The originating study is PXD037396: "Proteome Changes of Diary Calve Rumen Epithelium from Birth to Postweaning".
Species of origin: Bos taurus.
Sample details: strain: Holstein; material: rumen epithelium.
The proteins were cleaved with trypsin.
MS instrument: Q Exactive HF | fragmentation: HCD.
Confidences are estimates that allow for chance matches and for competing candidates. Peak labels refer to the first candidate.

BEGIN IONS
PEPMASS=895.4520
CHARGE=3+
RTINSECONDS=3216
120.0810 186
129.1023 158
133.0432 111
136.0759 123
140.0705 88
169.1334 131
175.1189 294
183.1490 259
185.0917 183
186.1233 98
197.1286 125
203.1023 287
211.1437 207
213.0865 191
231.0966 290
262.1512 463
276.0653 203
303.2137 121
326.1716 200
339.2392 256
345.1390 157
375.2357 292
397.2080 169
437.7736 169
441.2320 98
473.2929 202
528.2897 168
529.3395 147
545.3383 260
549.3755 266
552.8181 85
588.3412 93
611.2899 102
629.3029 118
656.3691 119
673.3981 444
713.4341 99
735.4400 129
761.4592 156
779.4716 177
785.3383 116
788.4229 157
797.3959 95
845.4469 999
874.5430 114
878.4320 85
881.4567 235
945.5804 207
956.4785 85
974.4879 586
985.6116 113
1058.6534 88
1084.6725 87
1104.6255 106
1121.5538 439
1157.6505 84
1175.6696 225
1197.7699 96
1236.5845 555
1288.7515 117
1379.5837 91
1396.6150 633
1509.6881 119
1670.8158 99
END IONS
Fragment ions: y1 = 175.1189; y2 = 262.1512; y3 = 375.2357; y5 = 545.3383; y6 = 673.3981; y7 = 788.4229; y8 = 845.4469; y9 = 974.4879; y10 = 1121.5538; y11 = 1236.5845; y12 = 1396.6150; y13 = 1509.6881; b2 = 231.0966; b4 = 441.2320; b7 = 779.4716; b10 = 1104.6255; b10^2+ = 552.8181; b11 = 1175.6696; b11^2+ = 588.3412; b12 = 1288.7515; y6-NH3 = 656.3691; y9-H2O = 956.4785; y12-NH3 = 1379.5837; b2-H2O = 213.0865; b7-H2O = 761.4592; b11-H2O = 1157.6505; a2 = 203.1023; int. PV-CO = 169.1334; int. PL-CO = 183.1490; int. PV = 197.1286; int. PL = 211.1437; int. C(cam)D = 276.0653; int. PVE = 326.1716; int. PLK = 339.2392; int. PVEA = 397.2080; int. PLKPI = 549.3755; Imm-F = 120.0810; Imm-C(cam) = 133.0432
Leading candidate: ETPLKPIPVEALC(cam)DFEGDQGLISR, probability 99%
Molecular formula: C118H190N30O39S | Calculated monoisotopic mass: 2683.3527 Da | Matched intensity: 74% | Cleavages seen: 16 of 23 | Observed mass: 2683.334 Da | Residues the ladder does not order: E1-T2, P3-L4, K5-I7, P8-E10, G20-L21